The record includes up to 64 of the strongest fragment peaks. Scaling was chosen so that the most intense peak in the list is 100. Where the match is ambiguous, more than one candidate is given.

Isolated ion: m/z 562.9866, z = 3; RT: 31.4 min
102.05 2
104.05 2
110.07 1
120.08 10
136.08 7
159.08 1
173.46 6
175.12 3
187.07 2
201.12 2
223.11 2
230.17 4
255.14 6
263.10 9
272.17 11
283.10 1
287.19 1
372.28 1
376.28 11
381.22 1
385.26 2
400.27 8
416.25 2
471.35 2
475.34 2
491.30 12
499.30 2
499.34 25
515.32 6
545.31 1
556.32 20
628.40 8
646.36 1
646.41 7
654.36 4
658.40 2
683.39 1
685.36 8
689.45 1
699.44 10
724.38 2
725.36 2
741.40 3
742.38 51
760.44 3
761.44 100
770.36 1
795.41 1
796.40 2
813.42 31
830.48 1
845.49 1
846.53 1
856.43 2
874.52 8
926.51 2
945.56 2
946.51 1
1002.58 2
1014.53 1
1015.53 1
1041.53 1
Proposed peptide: [TMT6plex]-GLVFDIAGEGNLPR - 99%
Theoretical neutral mass: 1685.9304 Da; Mass error: +4.5 ppm; Explained intensity: 79%; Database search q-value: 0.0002; From protein: Hydrocephalus-inducing protein homolog (HYDIN, Q4G0P3); Residues: 3463-3476; Species: Homo sapiens
Fragment matches:
| m/z | ion |
|---|---|
| 102.05 | E immonium |
| 120.08 | F immonium |
| 159.08 | GE-CO internal |
| 175.12 | y1 |
| 187.07 | GE internal |
| 230.17 | whole tag |
| 255.14 | y2-NH3 |
| 263.10 | FD internal |
| 272.17 | y2 |
| 287.19 | b1 |
| 372.28 | a2 |
| 385.26 | y3 |
| 400.27 | b2 |
| 471.35 | a3 |
| 499.30 | y4 |
| 499.34 | b3 |
| 556.32 | y5 |
| 628.40 | b4-H2O |
| 646.41 | b4 |
| 685.36 | y6 |
| 724.38 | y7-H2O |
| 725.36 | y7-NH3 |
| 742.38 | y7 |
| 761.44 | b5 |
| 795.41 | y8-H2O |
| 796.40 | y8-NH3 |
| 813.42 | y8 |
| 846.53 | a6 |
| 874.52 | b6 |
| 926.51 | y9 |
| 945.56 | b7 |
| 1002.58 | b8 |
| 1041.53 | y10 |

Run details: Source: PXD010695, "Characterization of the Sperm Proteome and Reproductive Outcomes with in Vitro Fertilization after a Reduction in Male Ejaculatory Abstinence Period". The specimen is from Homo sapiens. Conditions of this sample: material: sperm from semen; clinical group: normal. For digestion, trypsin was used. Peptides were fragmented with HCD and the spectra were recorded on Orbitrap Fusion.